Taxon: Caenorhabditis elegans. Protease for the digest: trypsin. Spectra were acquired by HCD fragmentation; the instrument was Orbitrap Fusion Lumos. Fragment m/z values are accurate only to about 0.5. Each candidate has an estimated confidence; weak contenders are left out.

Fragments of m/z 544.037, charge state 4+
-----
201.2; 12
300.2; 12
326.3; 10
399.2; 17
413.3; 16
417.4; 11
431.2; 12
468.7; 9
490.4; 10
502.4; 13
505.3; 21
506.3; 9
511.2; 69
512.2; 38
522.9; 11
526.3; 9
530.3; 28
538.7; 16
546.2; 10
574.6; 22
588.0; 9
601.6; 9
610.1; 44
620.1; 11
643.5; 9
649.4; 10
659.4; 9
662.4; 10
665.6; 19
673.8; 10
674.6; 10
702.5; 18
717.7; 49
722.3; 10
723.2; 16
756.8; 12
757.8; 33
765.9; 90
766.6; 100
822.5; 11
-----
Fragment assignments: 490.4: y4, 662.4: y6, 574.6: y10^2+, 610.1: y11^2+, 673.8: y12^2+, 717.7: y13^2+, 765.9: y14^2+, 511.2: y14^3+, 822.5: y15^2+, 417.4: b4, 530.3: b5, 643.5: b6, 399.2: b4-H2O, 756.8: b14^2+ or y14-H2O^2+
Peptide: VSETIIPSQAGWNKGDSQKK 99%
Calculated monoisotopic mass: 2172.1175 Da
Bonds covered: 9 of 19
Taxon: Caenorhabditis elegans
Residues the ladder does not order: V1-T4, G11-K14, G15-D16, S17-K20